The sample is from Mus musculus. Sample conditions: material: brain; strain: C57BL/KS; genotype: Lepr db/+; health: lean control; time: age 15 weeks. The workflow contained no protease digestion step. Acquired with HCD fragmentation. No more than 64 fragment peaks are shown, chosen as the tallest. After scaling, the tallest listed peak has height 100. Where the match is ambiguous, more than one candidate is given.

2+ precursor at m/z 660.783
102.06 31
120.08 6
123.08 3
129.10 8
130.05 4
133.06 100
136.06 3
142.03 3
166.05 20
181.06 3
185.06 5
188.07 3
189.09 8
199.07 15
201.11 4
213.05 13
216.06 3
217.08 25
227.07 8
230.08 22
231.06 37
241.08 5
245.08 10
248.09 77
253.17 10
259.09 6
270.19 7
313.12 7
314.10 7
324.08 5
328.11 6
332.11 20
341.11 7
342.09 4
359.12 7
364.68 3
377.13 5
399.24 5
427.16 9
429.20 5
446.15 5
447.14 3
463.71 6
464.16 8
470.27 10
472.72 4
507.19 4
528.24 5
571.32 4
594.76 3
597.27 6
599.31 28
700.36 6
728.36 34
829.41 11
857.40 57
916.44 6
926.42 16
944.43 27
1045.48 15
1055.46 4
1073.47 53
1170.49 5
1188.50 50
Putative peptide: LREAEEESEDN
Assignment confidence: 99%
Next best: none close
Chemical formula: C51H81N15O26 | Monoisotopic mass: 1319.5477 Da | Share of listed intensity explained: 86% | Bond coverage: 9 of 10 | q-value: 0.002 | Protein match: Eukaryotic translation initiation factor 4 gamma 3 (Eif4g3, Q80XI3) | Organism: Mus musculus | Neutral mass: 1319.551 Da
Interpreted peaks: 102.06 E immonium, 133.06 y1, 189.09 ES-CO internal, 199.07 ES-H2O internal, 217.08 ES internal, 227.07 ED-H2O internal, 230.08 y2-H2O, 231.06 y2-NH3, 241.08 EE-H2O internal, 245.08 ED internal, 248.09 y2, 253.17 b2-NH3, 259.09 EE internal, 270.19 b2, 314.10 SED-H2O internal, 332.11 SED internal, 359.12 y3-H2O, 364.68 b6²⁺, 377.13 y3, 399.24 b3, 429.20 b7²⁺, 446.15 y4-H2O, 447.14 y4-NH3, 463.71 b8-H2O²⁺, 464.16 y4, 470.27 b4, 472.72 b8²⁺, 528.24 b9-H2O²⁺, 571.32 a5, 594.76 b10²⁺, 599.31 b5, 700.36 a6, 728.36 b6, 829.41 a7, 857.40 b7, 916.44 a8, 926.42 b8-H2O, 944.43 b8, 1045.48 a9, 1055.46 b9-H2O, 1073.47 b9, 1170.49 b10-H2O, 1188.50 b10